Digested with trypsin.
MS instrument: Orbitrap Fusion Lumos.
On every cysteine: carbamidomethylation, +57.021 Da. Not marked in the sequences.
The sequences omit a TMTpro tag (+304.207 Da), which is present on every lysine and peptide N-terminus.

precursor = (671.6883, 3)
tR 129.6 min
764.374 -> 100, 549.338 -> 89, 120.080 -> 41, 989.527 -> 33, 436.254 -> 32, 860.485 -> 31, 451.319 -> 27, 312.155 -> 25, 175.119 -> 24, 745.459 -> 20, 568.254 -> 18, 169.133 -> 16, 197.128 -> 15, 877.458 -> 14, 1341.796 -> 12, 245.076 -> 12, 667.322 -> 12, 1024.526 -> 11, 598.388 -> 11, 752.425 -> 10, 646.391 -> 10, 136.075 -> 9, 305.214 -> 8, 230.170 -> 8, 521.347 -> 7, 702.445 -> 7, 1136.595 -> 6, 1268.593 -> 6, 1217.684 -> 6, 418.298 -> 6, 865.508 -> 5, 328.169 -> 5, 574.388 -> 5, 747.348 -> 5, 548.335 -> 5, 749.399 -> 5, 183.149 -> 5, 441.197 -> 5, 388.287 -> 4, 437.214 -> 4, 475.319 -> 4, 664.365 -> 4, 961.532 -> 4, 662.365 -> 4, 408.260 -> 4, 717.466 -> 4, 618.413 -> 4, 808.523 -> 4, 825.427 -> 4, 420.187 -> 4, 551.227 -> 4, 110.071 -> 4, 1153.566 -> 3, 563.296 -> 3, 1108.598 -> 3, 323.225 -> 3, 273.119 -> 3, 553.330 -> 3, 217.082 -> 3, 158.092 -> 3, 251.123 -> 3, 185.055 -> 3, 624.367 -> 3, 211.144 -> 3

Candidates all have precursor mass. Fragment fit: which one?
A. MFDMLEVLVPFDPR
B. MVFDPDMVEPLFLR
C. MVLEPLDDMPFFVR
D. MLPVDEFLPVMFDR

Choice D, MLPVDEFLPVMFDR. b and y ions with a match: 2 for A, 2 for B, 2 for C and 16 for D.

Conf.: near certain
Annotated peaks: 175.119 y1 | 437.214 y3 | 568.254 y4 | 667.322 y5 | 764.374 y6 | 877.458 y7 | 1024.526 y8 | 1153.566 y9 | 1268.593 y10 | 436.254 b1 | 549.338 b2 | 646.391 b3 | 745.459 b4 | 860.485 b5 | 989.527 b6 | 1136.595 b7 | 158.092 y1-NH3 | 273.119 y2-NH3 | 420.187 y3-NH3 | 551.227 y4-NH3 | 747.348 y6-NH3 | 408.260 a1 | 521.347 a2 | 717.466 a4 | 961.532 a6 | 1108.598 a7 | 169.133 internal-PV-CO | 183.149 internal-LP-CO | 197.128 internal-PV | 211.144 internal-LP | 217.082 internal-DE-CO | 245.076 internal-DE | 312.155 internal-PVD | 328.169 internal-PVM | 441.197 internal-PVDE | 120.080 Imm-F | 305.214 intact tag